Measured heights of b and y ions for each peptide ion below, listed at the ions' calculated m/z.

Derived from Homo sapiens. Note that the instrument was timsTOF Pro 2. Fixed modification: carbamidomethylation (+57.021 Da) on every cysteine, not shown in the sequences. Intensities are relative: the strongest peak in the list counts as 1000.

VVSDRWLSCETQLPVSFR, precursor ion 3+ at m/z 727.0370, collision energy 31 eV
199.144 <48> <b2>
303.174 <74> <y5++>
322.187 <62> <y2>
359.716 <101> <y6++>
409.219 <68> <y3>
428.737 <39> <b7++>
472.253 <25> <b8++>
474.269 <88> <y8++>
508.288 <68> <y4>
552.269 <97> <b9++>
557.304 <33> <b5>
605.341 <1000> <y5>
616.790 <97> <b10++>
618.806 <67> <y10++>
662.322 <12> <y11++>
667.314 <35> <b11++>
718.425 <110> <y6>
731.343 <63> <b12++>
743.383 <48> <b6>
787.885 <125> <b13++>
836.412 <68> <b14++>
846.483 <50> <y7>
856.468 <116> <b7>
889.954 <69> <y14++>
943.500 <67> <b8>
947.467 <30> <y15++>
947.531 <55> <y8>
990.983 <172> <y16++>
1040.518 <14> <y17++>
1076.573 <13> <y9>
1103.530 <27> <b9>
1232.573 <14> <b10>
1323.636 <13> <y11>
1333.620 <38> <b11>
1461.679 <12> <b12>
1574.763 <29> <b13>

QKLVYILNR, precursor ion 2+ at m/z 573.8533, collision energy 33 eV
257.161 <196> <b2>
289.162 <257> <y2>
370.245 <201> <b3>
402.246 <477> <y3>
469.313 <187> <b4>
515.330 <182> <y4>
632.377 <234> <b5>
678.393 <1000> <y5>
745.461 <47> <b6>
777.462 <851> <y6>
858.545 <47> <b7>
890.546 <425> <y7>
1018.641 <107> <y8>

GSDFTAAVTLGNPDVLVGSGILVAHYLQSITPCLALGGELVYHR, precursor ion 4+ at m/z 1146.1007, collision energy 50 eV
260.088 <1000> <b3>
407.156 <250> <b4>
475.241 <274> <y3>
508.204 <131> <b5>
522.285 <143> <y9++>
579.241 <298> <b6>
650.278 <167> <b7>
687.394 <155> <y5>
742.888 <250> <y13++>
749.346 <524> <b8>
793.411 <250> <y14++>
849.953 <500> <y15++>
850.394 <322> <b9>
873.458 <357> <y7>
930.479 <500> <y8>
963.478 <119> <b10>
1020.500 <619> <b11>
1043.563 <500> <y9>
1114.600 <369> <y10>
1134.543 <131> <b12>
1196.629 <155> <b25++>
1199.620 <250> <y21++>
1305.697 <250> <y23++>
1362.239 <595> <y24++>
1390.749 <440> <y25++>
1434.266 <381> <y26++>
1445.691 <119> <b15>
1462.776 <131> <y27++>
1484.768 <143> <y13>
1512.310 <548> <y28++>
1568.852 <655> <y29++>
1585.816 <488> <y14>
1618.387 <131> <y30++>

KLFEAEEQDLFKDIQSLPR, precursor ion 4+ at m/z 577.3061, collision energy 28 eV
389.255 <758> <b3>
472.288 <667> <y4>
600.346 <788> <y5>
718.377 <970> <b6>
730.399 <303> <y12++>
847.420 <1000> <b7>